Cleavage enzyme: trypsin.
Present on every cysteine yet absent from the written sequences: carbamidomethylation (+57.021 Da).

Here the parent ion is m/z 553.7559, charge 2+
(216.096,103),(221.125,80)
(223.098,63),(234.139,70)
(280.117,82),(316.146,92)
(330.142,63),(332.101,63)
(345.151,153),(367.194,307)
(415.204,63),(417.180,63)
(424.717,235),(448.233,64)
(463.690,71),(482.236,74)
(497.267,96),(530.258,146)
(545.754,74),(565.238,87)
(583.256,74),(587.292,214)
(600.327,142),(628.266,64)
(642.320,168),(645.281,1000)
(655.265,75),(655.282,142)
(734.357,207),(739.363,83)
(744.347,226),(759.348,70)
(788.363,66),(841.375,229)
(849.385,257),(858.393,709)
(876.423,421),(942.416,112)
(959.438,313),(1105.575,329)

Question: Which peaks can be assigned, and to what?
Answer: 367.19 (y(3)+ +YGK), 530.26 (y(4)+ +Y), 645.28 (y(5)+ +D), 744.35 (y(6)+ +V), 858.39 (y(7)+ +N), 959.44 (y(8)+ +T), 841.38 (y(7)-NH3+), 942.42 (y(8)-NH3+), 345.15 (b(3)-H2O+), 221.13 (a(2)+), 216.10 (internal TN)

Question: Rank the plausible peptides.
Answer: FTNVDYYGK
P(correct): 0.99

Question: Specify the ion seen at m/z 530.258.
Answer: The ion observed at m/z 530.258 is y(4)+. It represents the last 4 residues (YYGK), charge 1+.

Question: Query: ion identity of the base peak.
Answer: Identity of m/z 645.281: y(5)+ - the last 5 residues (DYYGK), charge 1+.

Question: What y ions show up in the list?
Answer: y3, y4, y5, y6, y7 and y8.

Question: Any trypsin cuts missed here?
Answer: Missed cleavages: none.